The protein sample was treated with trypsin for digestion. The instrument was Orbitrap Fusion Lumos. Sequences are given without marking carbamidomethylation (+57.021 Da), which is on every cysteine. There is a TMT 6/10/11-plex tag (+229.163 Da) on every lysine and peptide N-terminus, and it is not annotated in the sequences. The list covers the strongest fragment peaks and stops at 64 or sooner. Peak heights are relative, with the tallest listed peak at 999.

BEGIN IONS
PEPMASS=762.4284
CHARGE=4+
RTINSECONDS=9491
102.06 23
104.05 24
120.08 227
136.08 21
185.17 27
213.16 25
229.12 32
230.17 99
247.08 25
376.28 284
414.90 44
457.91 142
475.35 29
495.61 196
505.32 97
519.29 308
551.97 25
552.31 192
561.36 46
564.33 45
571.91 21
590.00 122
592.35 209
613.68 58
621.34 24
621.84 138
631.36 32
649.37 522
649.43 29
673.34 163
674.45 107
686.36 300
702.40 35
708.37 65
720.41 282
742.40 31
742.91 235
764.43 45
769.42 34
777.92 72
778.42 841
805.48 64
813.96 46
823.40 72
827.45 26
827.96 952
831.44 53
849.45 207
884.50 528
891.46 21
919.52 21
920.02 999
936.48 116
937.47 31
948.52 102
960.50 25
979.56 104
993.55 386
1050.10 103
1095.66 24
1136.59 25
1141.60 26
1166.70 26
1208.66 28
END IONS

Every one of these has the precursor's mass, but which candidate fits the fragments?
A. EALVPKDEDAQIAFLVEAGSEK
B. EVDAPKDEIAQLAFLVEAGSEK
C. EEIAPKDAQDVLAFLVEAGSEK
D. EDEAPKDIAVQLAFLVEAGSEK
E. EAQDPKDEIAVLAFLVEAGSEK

Candidate E. Matched b and y ions stand at 13 for A, 13 for B, 15 for C, 13 for D and 18 for E.

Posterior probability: 0.99
Peak labels: 920.02 (b13 2+), 827.96 (b11 2+), 778.42 (b10 2+), 884.50 (b12 2+), 649.37 (y4), 993.55 (b14 2+), 686.36 (b8 2+), 376.28 (y1), 720.41 (y5), 742.91 (b9 2+), 120.08 (imm. F), 592.35 (y3), 849.45 (y6), 673.34 (b4), 621.84 (b7 2+), 1050.10 (b15 2+), 948.52 (y7), 230.17 (whole tag), 505.32 (y2), 831.44 (y6-H2O), 564.33 (b6 2+), 702.40 (y5-H2O), 769.42 (b10-H2O 2+), 229.12 (int(VE)), 631.36 (y4-H2O), 185.17 (int(VL-CO)), 213.16 (int(VL)), 102.06 (imm. E)